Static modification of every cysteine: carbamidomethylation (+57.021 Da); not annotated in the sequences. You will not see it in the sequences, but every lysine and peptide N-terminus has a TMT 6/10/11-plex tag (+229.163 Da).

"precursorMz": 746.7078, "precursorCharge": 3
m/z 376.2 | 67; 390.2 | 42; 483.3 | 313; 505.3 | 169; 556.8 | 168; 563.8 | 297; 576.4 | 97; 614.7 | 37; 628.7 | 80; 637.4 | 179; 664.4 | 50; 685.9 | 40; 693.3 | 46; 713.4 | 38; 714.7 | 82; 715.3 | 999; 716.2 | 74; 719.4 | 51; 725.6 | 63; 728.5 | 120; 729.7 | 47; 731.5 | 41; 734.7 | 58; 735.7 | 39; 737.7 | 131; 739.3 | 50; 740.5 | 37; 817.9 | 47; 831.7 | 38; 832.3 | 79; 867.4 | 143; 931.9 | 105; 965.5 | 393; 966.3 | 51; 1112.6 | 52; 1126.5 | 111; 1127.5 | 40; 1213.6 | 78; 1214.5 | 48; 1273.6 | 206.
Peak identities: 376.2 -> y1, 483.3 -> y6²⁺, 505.3 -> y2, 556.8 -> y7²⁺, 563.8 -> b8²⁺, 576.4 -> y3, 637.4 -> b9²⁺, 685.9 -> b10²⁺, 739.3 -> y4, 867.4 -> b13²⁺, 931.9 -> b14²⁺, 965.5 -> y6, 966.3 -> y6 isotope, 1112.6 -> y7, 1126.5 -> b8, 1127.5 -> b8 isotope, 1273.6 -> b9
Assignment: NSPYGTNYFPEYAEK
Est. probability: 0.90
Mods: only the fixed ones | Formula: C98[13C]8H150N20[15N]2O31 | Calculated monoisotopic mass: 2237.1046 Da | Error: -1.4 ppm | Protein's organism: Rattus norvegicus | Termini: one end was not made by the enzyme | Stretches of unproven order: N1-Y8

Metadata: The sample analysed here came from Rattus norvegicus. Experimental condition: strain: Han Wistar (RjHan:WI); time: 12 weeks on diet; diet: CDAA and CSAA animals mixed in one TMT plex. The protease here was trypsin. Precursors were fragmented using CID; instrument: Orbitrap Fusion Lumos. Fragment m/z values are accurate only to about 0.5.